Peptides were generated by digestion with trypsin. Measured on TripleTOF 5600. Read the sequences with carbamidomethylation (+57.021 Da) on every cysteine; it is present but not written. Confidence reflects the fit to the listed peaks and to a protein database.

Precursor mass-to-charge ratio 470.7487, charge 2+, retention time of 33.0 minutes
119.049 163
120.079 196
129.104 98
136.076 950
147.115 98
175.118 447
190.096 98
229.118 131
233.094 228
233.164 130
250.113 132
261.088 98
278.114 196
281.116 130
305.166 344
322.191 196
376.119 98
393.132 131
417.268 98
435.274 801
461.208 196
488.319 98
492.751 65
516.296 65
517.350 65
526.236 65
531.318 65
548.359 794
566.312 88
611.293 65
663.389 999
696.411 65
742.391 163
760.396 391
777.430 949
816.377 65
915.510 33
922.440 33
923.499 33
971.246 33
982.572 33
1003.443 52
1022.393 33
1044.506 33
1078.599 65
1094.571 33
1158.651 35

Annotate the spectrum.
y(1) +R = 175.12 | y(2) +F = 322.19 | y(3) +L = 435.27 | y(4) +L = 548.36 | y(5) +D = 663.39 | y(6) +N = 777.43 | b(2) +YN = 278.11 | y(2)-NH3 = 305.17 | y(4)-NH3 = 531.32 | y(6)-NH3 = 760.40 | b(2)-NH3 = 261.09 | b(3)-NH3 = 376.12 | int DL = 229.12 | imm F = 120.08 | imm Y = 136.08

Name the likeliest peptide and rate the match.
YNDLLFR
How sure: near certain

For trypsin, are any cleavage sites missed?
None were missed.

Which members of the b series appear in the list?
b2.

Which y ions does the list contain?
y1, y2, y3, y4, y5 and y6.